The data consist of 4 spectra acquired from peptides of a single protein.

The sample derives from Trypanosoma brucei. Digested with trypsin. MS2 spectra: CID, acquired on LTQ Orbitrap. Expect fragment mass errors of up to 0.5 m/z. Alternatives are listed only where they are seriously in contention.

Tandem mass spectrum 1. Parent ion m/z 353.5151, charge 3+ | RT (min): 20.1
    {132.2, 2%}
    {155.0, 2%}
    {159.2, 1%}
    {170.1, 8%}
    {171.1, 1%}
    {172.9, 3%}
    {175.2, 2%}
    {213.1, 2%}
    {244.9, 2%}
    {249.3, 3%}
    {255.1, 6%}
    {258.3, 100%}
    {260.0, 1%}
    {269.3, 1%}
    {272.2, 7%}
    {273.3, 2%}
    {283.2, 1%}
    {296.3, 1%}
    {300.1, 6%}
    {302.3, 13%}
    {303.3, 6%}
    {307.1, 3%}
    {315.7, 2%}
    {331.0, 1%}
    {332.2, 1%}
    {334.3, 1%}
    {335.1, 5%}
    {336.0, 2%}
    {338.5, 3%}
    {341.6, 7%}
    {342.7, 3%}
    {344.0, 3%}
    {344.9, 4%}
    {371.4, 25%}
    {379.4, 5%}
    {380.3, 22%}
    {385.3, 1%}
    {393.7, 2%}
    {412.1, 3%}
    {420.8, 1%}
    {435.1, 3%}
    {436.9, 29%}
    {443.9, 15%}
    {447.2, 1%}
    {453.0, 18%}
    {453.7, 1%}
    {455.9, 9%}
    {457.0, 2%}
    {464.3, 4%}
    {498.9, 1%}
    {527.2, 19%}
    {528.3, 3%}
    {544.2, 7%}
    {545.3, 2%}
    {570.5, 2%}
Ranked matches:
1. WIEDPDKR (confidence 0.99)
Fragment matches:
258.3 y(4) 2+
380.3 y(6) 2+
436.9 y(7) 2+
300.1 b(2)
544.2 b(4)
371.4 y(6)-H2O 2+
272.2 a(2)
545.3 b(4) M+1

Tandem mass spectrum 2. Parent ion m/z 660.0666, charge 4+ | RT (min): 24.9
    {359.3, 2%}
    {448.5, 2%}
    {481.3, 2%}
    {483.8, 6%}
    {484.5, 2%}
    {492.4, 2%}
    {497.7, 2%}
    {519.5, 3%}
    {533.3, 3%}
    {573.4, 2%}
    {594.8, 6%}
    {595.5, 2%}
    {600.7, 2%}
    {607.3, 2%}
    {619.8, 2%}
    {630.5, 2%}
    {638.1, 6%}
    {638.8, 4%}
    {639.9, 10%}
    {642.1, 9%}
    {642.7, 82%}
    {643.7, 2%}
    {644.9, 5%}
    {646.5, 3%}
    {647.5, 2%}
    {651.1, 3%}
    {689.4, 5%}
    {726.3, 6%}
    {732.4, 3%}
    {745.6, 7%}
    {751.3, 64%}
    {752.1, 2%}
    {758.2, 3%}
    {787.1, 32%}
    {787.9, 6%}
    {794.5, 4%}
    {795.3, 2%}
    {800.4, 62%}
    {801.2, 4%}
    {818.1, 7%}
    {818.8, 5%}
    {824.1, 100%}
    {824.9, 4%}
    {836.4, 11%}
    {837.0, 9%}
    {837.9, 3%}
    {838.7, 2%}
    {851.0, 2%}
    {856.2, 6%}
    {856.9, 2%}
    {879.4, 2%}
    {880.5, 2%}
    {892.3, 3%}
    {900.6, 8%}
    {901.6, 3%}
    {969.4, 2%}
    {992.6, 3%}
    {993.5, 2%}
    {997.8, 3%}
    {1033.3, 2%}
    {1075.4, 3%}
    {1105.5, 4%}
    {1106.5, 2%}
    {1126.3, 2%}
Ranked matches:
1. APAFGEAGHQVGYNNYGGYQQRPR (confidence 0.99)
Fragment matches:
787.1 y(13) 2+
836.4 y(14) 2+
900.6 y(15) 2+
1126.3 y(20) 2+
751.3 y(20) 3+
800.4 y(21) 3+
824.1 y(22) 3+

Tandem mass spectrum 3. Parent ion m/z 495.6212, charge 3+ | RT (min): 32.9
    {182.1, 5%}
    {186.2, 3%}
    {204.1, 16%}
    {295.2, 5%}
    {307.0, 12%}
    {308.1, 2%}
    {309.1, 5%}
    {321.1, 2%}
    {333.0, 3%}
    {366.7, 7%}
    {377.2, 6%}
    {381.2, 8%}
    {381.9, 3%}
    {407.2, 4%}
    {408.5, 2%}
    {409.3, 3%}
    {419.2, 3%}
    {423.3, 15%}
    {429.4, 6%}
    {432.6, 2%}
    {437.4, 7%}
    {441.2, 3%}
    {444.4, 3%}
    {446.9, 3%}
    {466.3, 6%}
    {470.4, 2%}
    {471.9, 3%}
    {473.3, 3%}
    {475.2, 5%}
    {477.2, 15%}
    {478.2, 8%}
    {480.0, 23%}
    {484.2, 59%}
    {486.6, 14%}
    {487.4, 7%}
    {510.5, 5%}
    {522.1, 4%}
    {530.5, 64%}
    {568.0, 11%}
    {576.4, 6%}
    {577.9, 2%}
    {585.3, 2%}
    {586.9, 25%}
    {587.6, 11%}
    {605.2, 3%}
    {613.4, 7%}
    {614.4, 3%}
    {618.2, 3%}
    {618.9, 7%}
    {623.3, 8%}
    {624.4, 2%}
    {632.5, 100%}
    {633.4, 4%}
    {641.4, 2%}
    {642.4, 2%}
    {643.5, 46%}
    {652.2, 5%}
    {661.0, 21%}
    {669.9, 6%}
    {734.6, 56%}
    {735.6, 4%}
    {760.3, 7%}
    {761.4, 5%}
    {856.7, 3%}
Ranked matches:
1. QALLTLLRENEGK (confidence 0.99)
Fragment matches:
204.1 y(2)
333.0 y(3)
366.7 y(6) 2+
423.3 y(7) 2+
480.0 y(8) 2+
530.5 y(9) 2+
586.9 y(10) 2+
643.5 y(11) 2+
568.0 b(10)-H2O 2+
632.5 b(11)-H2O 2+
661.0 b(12)-H2O 2+

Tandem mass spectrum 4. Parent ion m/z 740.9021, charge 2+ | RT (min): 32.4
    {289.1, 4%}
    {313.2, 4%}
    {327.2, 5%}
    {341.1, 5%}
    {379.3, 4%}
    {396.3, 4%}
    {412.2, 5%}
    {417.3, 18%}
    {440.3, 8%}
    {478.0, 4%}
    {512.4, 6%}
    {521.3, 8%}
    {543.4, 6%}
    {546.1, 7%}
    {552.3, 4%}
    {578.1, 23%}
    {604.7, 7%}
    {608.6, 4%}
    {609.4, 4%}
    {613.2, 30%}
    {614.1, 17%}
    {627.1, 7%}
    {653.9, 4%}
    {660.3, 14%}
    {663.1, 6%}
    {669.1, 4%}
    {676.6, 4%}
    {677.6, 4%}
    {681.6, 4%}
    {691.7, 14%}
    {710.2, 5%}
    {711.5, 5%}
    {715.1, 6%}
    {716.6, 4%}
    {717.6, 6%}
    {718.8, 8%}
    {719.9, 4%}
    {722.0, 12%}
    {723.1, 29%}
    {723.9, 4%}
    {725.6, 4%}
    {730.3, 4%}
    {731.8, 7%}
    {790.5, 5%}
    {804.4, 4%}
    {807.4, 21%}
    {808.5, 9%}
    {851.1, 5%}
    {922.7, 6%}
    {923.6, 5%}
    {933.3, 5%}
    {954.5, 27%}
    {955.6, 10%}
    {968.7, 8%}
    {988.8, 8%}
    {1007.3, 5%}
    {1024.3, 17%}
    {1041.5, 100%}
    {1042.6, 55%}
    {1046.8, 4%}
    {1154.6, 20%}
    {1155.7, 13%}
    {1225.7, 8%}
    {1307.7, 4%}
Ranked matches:
1. VGVAISFFNEKNR (confidence 0.99)
Fragment matches:
289.1 y(2)
417.3 y(3)
660.3 y(5)
807.4 y(6)
954.5 y(7)
1041.5 y(8)
521.3 y(8) 2+
1154.6 y(9)
578.1 y(9) 2+
1225.7 y(10)
613.2 y(10) 2+
691.7 y(12) 2+
327.2 b(4)
440.3 b(5)
1307.7 y(11)-NH3
412.2 a(5)
808.5 y(6) M+1
955.6 y(7) M+1
1042.6 y(8) M+1
1155.7 y(9) M+1

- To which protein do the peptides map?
  Probable eukaryotic initiation factor 4A (Tb10.61.2130, Q388E8).

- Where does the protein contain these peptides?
  APAFGEAGHQVGYNNYGGYQQRPR (66-89), WIEDPDKR (393-400), QALLTLLRENEGK (401-413), VGVAISFFNEKNR (509-521).

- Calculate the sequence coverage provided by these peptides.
  Covered: 58 of 660 residues = 9%.